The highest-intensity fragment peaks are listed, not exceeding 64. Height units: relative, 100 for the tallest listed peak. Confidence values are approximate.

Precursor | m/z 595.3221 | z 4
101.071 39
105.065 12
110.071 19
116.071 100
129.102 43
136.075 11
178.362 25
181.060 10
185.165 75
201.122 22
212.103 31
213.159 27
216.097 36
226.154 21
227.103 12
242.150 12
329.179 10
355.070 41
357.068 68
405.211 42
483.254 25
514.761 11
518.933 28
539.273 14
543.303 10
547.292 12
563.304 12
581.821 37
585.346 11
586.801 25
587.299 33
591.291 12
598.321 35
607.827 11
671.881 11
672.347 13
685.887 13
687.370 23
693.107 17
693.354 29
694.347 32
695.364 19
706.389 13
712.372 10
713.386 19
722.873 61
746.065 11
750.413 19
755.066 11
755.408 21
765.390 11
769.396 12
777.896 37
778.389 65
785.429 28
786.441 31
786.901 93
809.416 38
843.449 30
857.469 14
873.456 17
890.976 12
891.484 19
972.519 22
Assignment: SQTEKLVAGKSQIQAPNPKQEP - 90%
Mods: none; Elemental formula: C102H172N30O35; Explained intensity: 32%; Bonds covered: 9 of 21; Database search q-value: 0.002; Observed mass: 2377.259 Da; Termini: one end was not made by the enzyme; Residues whose order the peaks leave open: S1-Q2, T3-L6, G9-I13, Q14-A15, P18-E21
Assignments:
mz,ion
116.071,y1+
598.321,y5+
712.372,y6+
809.416,y7+
405.211,y7++
216.097,b2+
687.370,b6+
786.441,b7+
857.469,b8+
685.887,b13++
785.429,b15++
890.976,b17++
755.066,b21+++
227.103,y2-H2O+
483.254,y4-H2O+
694.347,y6-H2O+
769.396,b7-NH3+
101.071,Q immonium
891.484,b17++ iso1

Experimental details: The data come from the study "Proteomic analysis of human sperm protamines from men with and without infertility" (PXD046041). The sample was taken from Homo sapiens. Sample conditions: material: sperm; extract: acid-extracted protamines, gel bands of protamine 1 and 2. Enzyme: chymotrypsin. Recorded on Orbitrap Fusion Lumos.